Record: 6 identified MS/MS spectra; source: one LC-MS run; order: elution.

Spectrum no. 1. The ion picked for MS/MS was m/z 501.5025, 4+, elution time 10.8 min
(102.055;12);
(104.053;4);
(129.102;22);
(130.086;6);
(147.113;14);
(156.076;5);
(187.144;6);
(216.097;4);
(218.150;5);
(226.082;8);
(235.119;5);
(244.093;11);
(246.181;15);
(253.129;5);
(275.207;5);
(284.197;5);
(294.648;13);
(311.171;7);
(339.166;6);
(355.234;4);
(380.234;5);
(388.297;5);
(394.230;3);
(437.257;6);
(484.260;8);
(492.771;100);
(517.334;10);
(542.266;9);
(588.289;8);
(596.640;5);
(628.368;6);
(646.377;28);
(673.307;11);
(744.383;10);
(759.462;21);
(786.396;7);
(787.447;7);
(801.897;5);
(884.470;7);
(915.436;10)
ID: TNGKDPSEEEKKDLADVK, good, 90%
Share of listed intensity explained: 21% | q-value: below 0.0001 | Source protein: Glycosyl hydrolase (Amuc_1120, B2UR61) | Organism: Akkermansia muciniphila | Order not shown by the fragments: T1-N2, G3-K4, P6-D16
Explained peaks:
(102.055;12) "E immonium";
(104.053;4) "none";
(129.102;22) "y1-H2O+";
(130.086;6) "y1-NH3+";
(147.113;14) "y1+";
(156.076;5) "none";
(187.144;6) "none";
(216.097;4) "b2+";
(218.150;5) "none";
(226.082;8) "none";
(235.119;5) "none";
(244.093;11) "none";
(246.181;15) "y2+";
(253.129;5) "none";
(275.207;5) "none";
(284.197;5) "none";
(294.648;13) "none";
(311.171;7) "none";
(339.166;6) "none";
(355.234;4) "none";
(380.234;5) "none";
(388.297;5) "none";
(394.230;3) "none";
(437.257;6) "none";
(484.260;8) "none";
(492.771;100) "none";
(517.334;10) "none";
(542.266;9) "none";
(588.289;8) "none";
(596.640;5) "y16+++";
(628.368;6) "none";
(646.377;28) "none";
(673.307;11) "none";
(744.383;10) "y13++";
(759.462;21) "none";
(786.396;7) "none";
(787.447;7) "none";
(801.897;5) "y14++";
(884.470;7) "none";
(915.436;10) "none"
Another precursor seems to contribute: ERQQMLEPHTPH (3+, m/z 501.58): y1+ 156.08, y2+ 253.13, b4+ 542.27, y5+ 588.29, b5+ 673.31, b6+ 786.40, b7+ 915.44

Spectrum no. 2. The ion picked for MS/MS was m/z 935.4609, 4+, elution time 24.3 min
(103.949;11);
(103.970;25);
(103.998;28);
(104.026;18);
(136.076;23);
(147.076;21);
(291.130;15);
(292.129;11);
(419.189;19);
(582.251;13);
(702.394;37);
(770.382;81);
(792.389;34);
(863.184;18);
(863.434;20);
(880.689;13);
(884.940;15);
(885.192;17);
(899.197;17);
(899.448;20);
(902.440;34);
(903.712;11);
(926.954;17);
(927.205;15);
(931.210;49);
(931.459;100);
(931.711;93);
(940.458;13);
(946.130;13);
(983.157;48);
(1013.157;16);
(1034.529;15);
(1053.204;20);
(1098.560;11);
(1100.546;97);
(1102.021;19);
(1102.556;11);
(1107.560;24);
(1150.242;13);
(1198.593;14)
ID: LIFRGDHNQHRESFAIYDARYDNKPLYQSGQ, good, 90%
Share of listed intensity explained: 71% | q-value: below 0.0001 | Source protein: Ribonuclease G (Amuc_0541, B2UP09) | Organism: Akkermansia muciniphila | Order not shown by the fragments: L1-D6, H7-D18, A19-D22, P25-L26, S29-G30
Explained peaks:
(103.949;11) "none";
(103.970;25) "none";
(103.998;28) "none";
(104.026;18) "none";
(136.076;23) "Y immonium";
(147.076;21) "y1+";
(291.130;15) "y3+";
(292.129;11) "int. YQ";
(419.189;19) "y4+";
(582.251;13) "y5+";
(702.394;37) "b6+";
(770.382;81) "y13++";
(792.389;34) "y7+";
(863.184;18) "none";
(863.434;20) "none";
(880.689;13) "none";
(884.940;15) "none";
(885.192;17) "none";
(899.197;17) "none";
(899.448;20) "none";
(902.440;34) "b22+++";
(903.712;11) "none";
(926.954;17) "none";
(927.205;15) "none";
(931.210;49) "parent-NH3++++";
(931.459;100) "parent-NH3++++ 13C";
(931.711;93) "parent-NH3++++ 13C2";
(940.458;13) "b23+++";
(946.130;13) "none";
(983.157;48) "b24+++";
(1013.157;16) "y25+++";
(1034.529;15) "y9+";
(1053.204;20) "b26+++";
(1098.560;11) "none";
(1100.546;97) "b18++";
(1102.021;19) "none";
(1102.556;11) "none";
(1107.560;24) "b27+++";
(1150.242;13) "b28+++";
(1198.593;14) "none"

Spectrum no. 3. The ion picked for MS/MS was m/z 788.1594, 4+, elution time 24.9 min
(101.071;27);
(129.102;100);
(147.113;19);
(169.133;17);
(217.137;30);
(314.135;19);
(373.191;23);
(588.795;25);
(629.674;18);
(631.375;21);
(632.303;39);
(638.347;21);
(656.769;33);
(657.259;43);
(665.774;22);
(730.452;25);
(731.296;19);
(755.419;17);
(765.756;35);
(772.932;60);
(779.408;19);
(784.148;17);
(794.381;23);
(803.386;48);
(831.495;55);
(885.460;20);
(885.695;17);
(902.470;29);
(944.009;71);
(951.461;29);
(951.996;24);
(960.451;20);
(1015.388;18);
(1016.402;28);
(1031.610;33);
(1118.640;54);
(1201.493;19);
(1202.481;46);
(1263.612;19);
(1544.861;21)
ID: KVAYGHVSYGNSPSGTPESLSSLTVQDIKK, good, 90%
Share of listed intensity explained: 58% | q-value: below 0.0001 | Source protein: Peptidase M16 domain protein (Amuc_1312, B2URQ1) | Organism: Akkermansia muciniphila | Order not shown by the fragments: K1-V7, S8-N11, P13-T16, P17-L20, S22-L23, Q26-K29
Explained peaks:
(101.071;27) "Q immonium";
(129.102;100) "y1-H2O+";
(147.113;19) "y1+";
(169.133;17) "none";
(217.137;30) "none";
(314.135;19) "int. PES";
(373.191;23) "none";
(588.795;25) "b11++";
(629.674;18) "y18+++";
(631.375;21) "y5+";
(632.303;39) "b12++";
(638.347;21) "b6-H2O+";
(656.769;33) "none";
(657.259;43) "none";
(665.774;22) "none";
(730.452;25) "y6+";
(731.296;19) "none";
(755.419;17) "b7+";
(765.756;35) "none";
(772.932;60) "y14++";
(779.408;19) "none";
(784.148;17) "none";
(794.381;23) "b16-H2O++";
(803.386;48) "b16++";
(831.495;55) "y7+";
(885.460;20) "none";
(885.695;17) "none";
(902.470;29) "none";
(944.009;71) "y18++";
(951.461;29) "none";
(951.996;24) "none";
(960.451;20) "none";
(1015.388;18) "none";
(1016.402;28) "none";
(1031.610;33) "y9+";
(1118.640;54) "y10+";
(1201.493;19) "none";
(1202.481;46) "none";
(1263.612;19) "b12+";
(1544.861;21) "y14+"

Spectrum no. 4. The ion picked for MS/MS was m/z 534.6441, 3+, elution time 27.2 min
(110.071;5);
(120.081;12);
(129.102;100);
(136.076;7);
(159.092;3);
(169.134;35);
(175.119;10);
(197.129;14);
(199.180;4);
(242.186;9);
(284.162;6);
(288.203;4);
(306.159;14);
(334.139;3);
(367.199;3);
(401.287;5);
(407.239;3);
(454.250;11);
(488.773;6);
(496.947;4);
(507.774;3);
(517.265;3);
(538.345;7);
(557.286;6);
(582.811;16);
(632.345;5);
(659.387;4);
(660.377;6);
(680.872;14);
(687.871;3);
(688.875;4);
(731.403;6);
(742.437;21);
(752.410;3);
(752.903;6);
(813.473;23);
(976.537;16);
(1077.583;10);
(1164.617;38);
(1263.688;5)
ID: LKPVSTYAGFHLLR, firm, 99%
Share of listed intensity explained: 62% | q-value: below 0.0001 | Source protein: Cytochrome c assembly protein (Amuc_2071, B2UPA9) | Organism: Akkermansia muciniphila | Order not shown by the fragments: G9-F10
Explained peaks:
(110.071;5) "H immonium";
(120.081;12) "F immonium";
(129.102;100) "none";
(136.076;7) "Y immonium";
(159.092;3) "none";
(169.134;35) "int. PV-CO";
(175.119;10) "y1+";
(197.129;14) "int. PV";
(199.180;4) "none";
(242.186;9) "b2+";
(284.162;6) "int. PVS";
(288.203;4) "y2+";
(306.159;14) "none";
(334.139;3) "none";
(367.199;3) "none";
(401.287;5) "y3+";
(407.239;3) "y7++";
(454.250;11) "y12+++";
(488.773;6) "y8++";
(496.947;4) "y13+++";
(507.774;3) "none";
(517.265;3) "none";
(538.345;7) "y4+";
(557.286;6) "none";
(582.811;16) "y10++";
(632.345;5) "y11++";
(659.387;4) "none";
(660.377;6) "none";
(680.872;14) "y12++";
(687.871;3) "none";
(688.875;4) "none";
(731.403;6) "none";
(742.437;21) "y6+";
(752.410;3) "none";
(752.903;6) "none";
(813.473;23) "y7+";
(976.537;16) "y8+";
(1077.583;10) "y9+";
(1164.617;38) "y10+";
(1263.688;5) "y11+"

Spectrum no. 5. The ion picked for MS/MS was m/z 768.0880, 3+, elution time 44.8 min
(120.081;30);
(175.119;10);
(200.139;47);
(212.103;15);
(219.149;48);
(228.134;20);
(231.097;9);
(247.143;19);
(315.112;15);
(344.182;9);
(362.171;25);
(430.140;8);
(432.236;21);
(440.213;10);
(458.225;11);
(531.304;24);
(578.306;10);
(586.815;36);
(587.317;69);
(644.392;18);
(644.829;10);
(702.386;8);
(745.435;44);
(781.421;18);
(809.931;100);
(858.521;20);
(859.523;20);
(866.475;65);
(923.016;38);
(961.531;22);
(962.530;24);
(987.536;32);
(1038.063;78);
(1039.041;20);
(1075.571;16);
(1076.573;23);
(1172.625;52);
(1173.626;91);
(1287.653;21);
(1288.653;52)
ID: NITELIGGTPLLELTNYERR, good, 90%
Share of listed intensity explained: 37% | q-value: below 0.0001 | Source protein: Cysteine synthase (Amuc_2014, B2UP53) | Organism: Akkermansia muciniphila | Order not shown by the fragments: N1-I2, G8-T9, P10-R19
Explained peaks:
(120.081;30) "none";
(175.119;10) "y1+";
(200.139;47) "a2+";
(212.103;15) "none";
(219.149;48) "none";
(228.134;20) "b2+";
(231.097;9) "none";
(247.143;19) "none";
(315.112;15) "none";
(344.182;9) "int. ITE";
(362.171;25) "none";
(430.140;8) "none";
(432.236;21) "none";
(440.213;10) "b4-H2O+";
(458.225;11) "b4+";
(531.304;24) "none";
(578.306;10) "none";
(586.815;36) "none";
(587.317;69) "none";
(644.392;18) "none";
(644.829;10) "none";
(702.386;8) "y11++";
(745.435;44) "none";
(781.421;18) "y13++";
(809.931;100) "y14++";
(858.521;20) "none";
(859.523;20) "none";
(866.475;65) "y15++";
(923.016;38) "y16++";
(961.531;22) "none";
(962.530;24) "none";
(987.536;32) "y17++";
(1038.063;78) "y18++";
(1039.041;20) "none";
(1075.571;16) "none";
(1076.573;23) "none";
(1172.625;52) "none";
(1173.626;91) "none";
(1287.653;21) "none";
(1288.653;52) "none"
Another precursor seems to contribute: VFDPNCLTIVWAR (2+, m/z 767.40): b2+ 247.14, b3+ 362.17, y3+ 432.24, y4+ 531.30, y5+ 644.39, y6+ 745.44, y7+ 858.52, y8+ 961.53, y9+ 1075.57, y10+ 1172.63, y11+ 1287.65

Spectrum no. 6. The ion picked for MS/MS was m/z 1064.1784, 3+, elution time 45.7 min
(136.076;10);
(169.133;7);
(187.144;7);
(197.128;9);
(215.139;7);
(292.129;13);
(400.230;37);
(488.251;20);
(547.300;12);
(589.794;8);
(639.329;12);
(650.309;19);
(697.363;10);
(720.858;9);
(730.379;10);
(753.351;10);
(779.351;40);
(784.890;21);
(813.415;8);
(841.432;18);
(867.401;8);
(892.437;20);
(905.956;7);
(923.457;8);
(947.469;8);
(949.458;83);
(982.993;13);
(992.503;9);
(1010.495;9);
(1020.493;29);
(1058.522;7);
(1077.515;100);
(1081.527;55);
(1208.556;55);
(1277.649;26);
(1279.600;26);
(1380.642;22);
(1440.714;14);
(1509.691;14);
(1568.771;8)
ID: TLNPRDPESAPVYQLETAMGAGIECFPGAR, firm, 99%
Share of listed intensity explained: 95% | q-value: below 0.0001 | Source protein: UTP--glucose-1-phosphate uridylyltransferase (Amuc_1741, B2UMK3) | Organism: Akkermansia muciniphila | Order not shown by the fragments: T1-L2, N3-D6, P7-E8, P27-R30
Explained peaks:
(136.076;10) "Y immonium";
(169.133;7) "none";
(187.144;7) "a2+";
(197.128;9) "b2-H2O+";
(215.139;7) "b2+";
(292.129;13) "int. YQ";
(400.230;37) "y4+";
(488.251;20) "int. PVYQ";
(547.300;12) "y5+";
(589.794;8) "b11++";
(639.329;12) "b12++";
(650.309;19) "y6+";
(697.363;10) "b6+";
(720.858;9) "b13++";
(730.379;10) "int. PVYQLE";
(753.351;10) "none";
(779.351;40) "y7+";
(784.890;21) "b14++";
(813.415;8) "none";
(841.432;18) "b15++";
(867.401;8) "y17-NH3++";
(892.437;20) "y8+";
(905.956;7) "b16++";
(923.457;8) "b8+";
(947.469;8) "b17-H2O++";
(949.458;83) "y9+";
(982.993;13) "b18-H2O++";
(992.503;9) "none";
(1010.495;9) "b9+";
(1020.493;29) "y10+";
(1058.522;7) "none";
(1077.515;100) "y11+";
(1081.527;55) "b10+";
(1208.556;55) "y12+";
(1277.649;26) "b12+";
(1279.600;26) "y13+";
(1380.642;22) "y14+";
(1440.714;14) "b13+";
(1509.691;14) "y15+";
(1568.771;8) "b14+"

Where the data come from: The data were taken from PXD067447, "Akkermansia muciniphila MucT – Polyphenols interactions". Sample source (organism): Akkermansia muciniphila ATCC BAA-835. Sample conditions: strain: MucT (ATCC BAA-835); material: cells; medium: basal medium; treatment: vehicle control; time: 21 h. For digestion, trypsin was used. Recorded with HCD fragmentation (instrument: Orbitrap Exploris 480).